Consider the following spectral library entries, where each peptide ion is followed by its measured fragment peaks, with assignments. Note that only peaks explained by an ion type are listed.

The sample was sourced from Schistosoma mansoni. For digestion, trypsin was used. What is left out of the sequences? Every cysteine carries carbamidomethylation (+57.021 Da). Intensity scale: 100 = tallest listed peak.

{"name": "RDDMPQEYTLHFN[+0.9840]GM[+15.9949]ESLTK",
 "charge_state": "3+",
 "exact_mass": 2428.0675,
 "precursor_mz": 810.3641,
 "masses": [248.160, 355.161, 387.160, 518.202, 743.315, 824.851, 832.399, 844.370, 872.354, 896.398, 979.476, 1043.486, 1116.526, 1118.468, 1136.464, 1249.556, 1386.602, 1705.710],
 "heights": [31, 13, 49, 47, 35, 16, 19, 13, 69, 11, 27, 18, 34, 26, 35, 100, 37, 39],
 "annotation": ["y2", "int PQE", "b3", "b4", "b6", "b13^2", "y8-CH4SO", "b14-H2O^2", "b7", "y8", "y9-CH4SO", "y9", "y10-CH4SO", "b9-H2O", "b9", "b10", "b11", "b14"]}
Estimated confidence: 95%

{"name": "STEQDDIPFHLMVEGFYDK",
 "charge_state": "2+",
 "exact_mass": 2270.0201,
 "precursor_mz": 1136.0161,
 "masses": [171.076, 189.087, 262.137, 300.117, 359.120, 382.187, 425.202, 428.176, 495.271, 626.308, 629.291, 676.239, 725.373, 740.320, 758.332, 857.407, 988.439, 1101.519, 1238.583, 1482.721],
 "heights": [33, 18, 69, 53, 56, 80, 55, 15, 91, 83, 72, 26, 67, 15, 41, 27, 62, 56, 65, 100],
 "annotation": ["b2-H2O", "b2", "y2", "b3-H2O", "int QDD", "int PFH", "y3", "b4-H2O", "int IPFH", "int PFHLM", "y5", "b6", "int PFHLMV", "y6-H2O", "y6", "y7", "y8", "y9", "y10", "y12"]}
Estimated confidence: 99%

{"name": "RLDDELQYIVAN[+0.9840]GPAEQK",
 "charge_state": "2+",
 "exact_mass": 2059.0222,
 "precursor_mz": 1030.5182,
 "masses": [147.113, 155.081, 169.097, 171.113, 201.123, 226.118, 229.118, 242.149, 257.160, 258.144, 275.172, 298.140, 341.146, 385.219, 386.202, 404.215, 426.197, 483.221, 500.246, 572.304, 612.294, 629.324, 727.338, 742.375, 744.349, 815.393, 870.439, 1016.483, 1033.493, 1118.581, 1146.574, 1217.646, 1245.653, 1316.674, 1414.686, 1431.710, 1488.736],
 "heights": [11, 4, 3, 3, 7, 11, 4, 8, 11, 17, 11, 11, 3, 16, 15, 3, 8, 11, 33, 18, 7, 63, 4, 4, 27, 18, 19, 4, 28, 14, 37, 28, 25, 34, 14, 100, 32],
 "annotation": ["y1", "int GP", "int PA", "int VA", "int LD-CO", "int GPA", "int LD", "int LQ", "y2-H2O", "y2-NH3", "y2", "int PAE", "int AN[+0.9840]GP", "b3", "y3-H2O", "y3", "int PAEQ", "b4-NH3", "b4", "y5", "y6-NH3", "y6", "y7-NH3", "b6", "y7", "y8", "b7", "b8-NH3", "b8", "a9", "b9", "a10", "b10", "b11", "b12-NH3", "b12", "b13"]}
Estimated confidence: 99%